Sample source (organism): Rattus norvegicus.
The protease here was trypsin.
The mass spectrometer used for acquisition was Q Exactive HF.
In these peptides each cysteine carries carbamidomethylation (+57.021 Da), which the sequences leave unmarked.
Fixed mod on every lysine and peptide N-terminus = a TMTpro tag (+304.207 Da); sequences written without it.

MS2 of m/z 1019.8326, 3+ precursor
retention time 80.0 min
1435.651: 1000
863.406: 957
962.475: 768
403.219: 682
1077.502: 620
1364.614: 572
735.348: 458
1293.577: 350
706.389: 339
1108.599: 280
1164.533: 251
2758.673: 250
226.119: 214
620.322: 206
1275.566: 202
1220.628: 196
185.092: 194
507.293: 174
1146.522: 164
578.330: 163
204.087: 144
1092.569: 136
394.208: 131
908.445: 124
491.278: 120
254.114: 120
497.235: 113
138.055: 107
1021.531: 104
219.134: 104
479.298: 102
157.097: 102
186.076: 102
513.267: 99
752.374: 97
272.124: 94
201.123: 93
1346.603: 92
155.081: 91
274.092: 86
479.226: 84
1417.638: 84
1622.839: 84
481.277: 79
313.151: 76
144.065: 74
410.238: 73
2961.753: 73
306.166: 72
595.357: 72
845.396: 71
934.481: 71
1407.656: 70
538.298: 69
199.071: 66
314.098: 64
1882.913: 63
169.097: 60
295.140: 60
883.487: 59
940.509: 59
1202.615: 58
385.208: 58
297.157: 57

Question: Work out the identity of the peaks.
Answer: 155.081 = internal PG; 157.097 = internal PS-28; 169.097 = internal AP; 185.092 = internal PS; 201.123 = y2-18; 219.134 = y2; 226.119 = internal QP; 254.114 = internal EAA-18; 272.124 = internal EAA; 295.140 = internal QPS-18; 297.157 = internal AQP; 306.166 = y3; 313.151 = internal QPS; 385.208 = y4-18; 394.208 = internal PAGPA; 403.219 = y4; 410.238 = internal LAQP; 481.277 = internal PALAQ; 491.278 = b2; 507.293 = internal PAGPAL; 513.267 = y5-18; 578.330 = internal PALAQP; 620.322 = b3; 735.348 = b4; 845.396 = b5-18; 863.406 = b5; 883.487 = y9; 934.481 = a6; 940.509 = y10; 962.475 = b6; 1077.502 = b7; 1108.599 = y12; 1146.522 = b8-18; 1164.533 = b8; 1275.566 = b9-18; 1293.577 = b9; 1346.603 = b10-18; 1364.614 = b10; 1407.656 = a11; 1417.638 = b11-18; 1435.651 = b11; 1622.839 = y18

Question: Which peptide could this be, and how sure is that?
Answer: GEEDQVDSEAAPGASTTPAGPALAQPSSL
Estimated confidence: high

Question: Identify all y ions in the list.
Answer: y2, y3, y4, y9, y10, y12 and y18.

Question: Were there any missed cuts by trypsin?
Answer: No.

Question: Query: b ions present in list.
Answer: b2, b3, b4, b5, b6, b7, b8, b9, b10 and b11.

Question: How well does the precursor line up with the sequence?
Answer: Since the calculated m/z is 1019.8322, the error works out to +0.4 ppm.